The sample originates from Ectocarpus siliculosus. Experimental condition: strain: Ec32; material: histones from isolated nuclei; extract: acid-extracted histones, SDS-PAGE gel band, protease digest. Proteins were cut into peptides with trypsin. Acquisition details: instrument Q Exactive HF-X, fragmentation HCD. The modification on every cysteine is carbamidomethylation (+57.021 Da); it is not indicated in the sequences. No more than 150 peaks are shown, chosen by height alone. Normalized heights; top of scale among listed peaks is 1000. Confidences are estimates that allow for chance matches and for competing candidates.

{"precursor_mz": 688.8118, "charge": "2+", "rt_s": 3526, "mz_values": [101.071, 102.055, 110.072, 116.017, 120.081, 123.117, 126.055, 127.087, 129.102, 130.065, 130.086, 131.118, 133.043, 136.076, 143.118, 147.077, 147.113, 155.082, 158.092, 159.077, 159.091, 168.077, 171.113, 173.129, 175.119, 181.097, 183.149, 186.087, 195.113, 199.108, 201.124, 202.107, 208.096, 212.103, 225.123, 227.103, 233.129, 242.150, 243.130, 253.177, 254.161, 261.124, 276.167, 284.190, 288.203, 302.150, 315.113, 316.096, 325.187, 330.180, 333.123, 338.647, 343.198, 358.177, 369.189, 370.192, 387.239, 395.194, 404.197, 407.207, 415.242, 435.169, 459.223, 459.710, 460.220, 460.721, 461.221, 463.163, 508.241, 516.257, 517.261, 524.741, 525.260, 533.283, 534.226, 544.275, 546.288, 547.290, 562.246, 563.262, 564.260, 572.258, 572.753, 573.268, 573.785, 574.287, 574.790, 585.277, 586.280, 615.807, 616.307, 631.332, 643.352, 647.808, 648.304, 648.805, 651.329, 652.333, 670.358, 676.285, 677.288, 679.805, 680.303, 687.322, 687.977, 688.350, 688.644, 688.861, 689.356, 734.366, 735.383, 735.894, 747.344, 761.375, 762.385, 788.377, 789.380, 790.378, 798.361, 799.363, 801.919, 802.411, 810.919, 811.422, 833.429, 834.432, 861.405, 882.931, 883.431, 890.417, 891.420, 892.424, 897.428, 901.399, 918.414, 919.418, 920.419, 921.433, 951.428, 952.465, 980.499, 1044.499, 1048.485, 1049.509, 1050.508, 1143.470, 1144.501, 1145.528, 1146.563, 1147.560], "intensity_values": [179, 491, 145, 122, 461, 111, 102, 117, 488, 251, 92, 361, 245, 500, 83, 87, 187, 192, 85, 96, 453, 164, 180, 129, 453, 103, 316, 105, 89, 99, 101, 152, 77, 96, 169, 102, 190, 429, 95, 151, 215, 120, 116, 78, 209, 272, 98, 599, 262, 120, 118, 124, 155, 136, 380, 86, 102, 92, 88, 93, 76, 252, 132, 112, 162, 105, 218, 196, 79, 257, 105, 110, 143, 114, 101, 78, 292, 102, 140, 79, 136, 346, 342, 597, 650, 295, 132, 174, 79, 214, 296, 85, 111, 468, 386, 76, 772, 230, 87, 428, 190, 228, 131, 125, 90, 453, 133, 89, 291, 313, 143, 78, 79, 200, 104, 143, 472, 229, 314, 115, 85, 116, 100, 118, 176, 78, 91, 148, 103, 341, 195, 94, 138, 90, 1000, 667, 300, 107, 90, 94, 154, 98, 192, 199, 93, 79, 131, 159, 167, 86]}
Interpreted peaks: a1 (101.071), immonium F (120.081), a2 (158.092), b2-H2O (168.077), y1 (175.119), b2 (186.087), y2 (276.167), b3-H2O (315.113), b3-NH3 (316.096), b3 (333.123), y3 (407.207), b4-NH3 (463.163), y5 (651.329), y5 iso1 (652.333), p-H2O²⁺ (679.805), p-H2O²⁺ iso1 (680.303), y6-CH4SO (734.366), y6 (798.361), y6 iso1 (799.363), y7-CH4SO (833.429), y7-CH4SO iso1 (834.432), y7 (897.428), y8-CH4SO (980.499), y8 (1044.499)
Top candidate: QGM(ox)FVM(ox)PFMTR (confidence 0.99)
Mods: oxidation on M3 and oxidation on M6 | Chemical formula: C60H93N15O16S3 | Mass error: +0.3 ppm | Cleavages seen: 8 of 10 | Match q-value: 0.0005 | Protein match: Photosystem II CP47 reaction center protein (psbB, D1J718) | Residues: 58-68 | Observed mass: 1375.609 Da | Order taken from the database: Q1-G2, P7-F8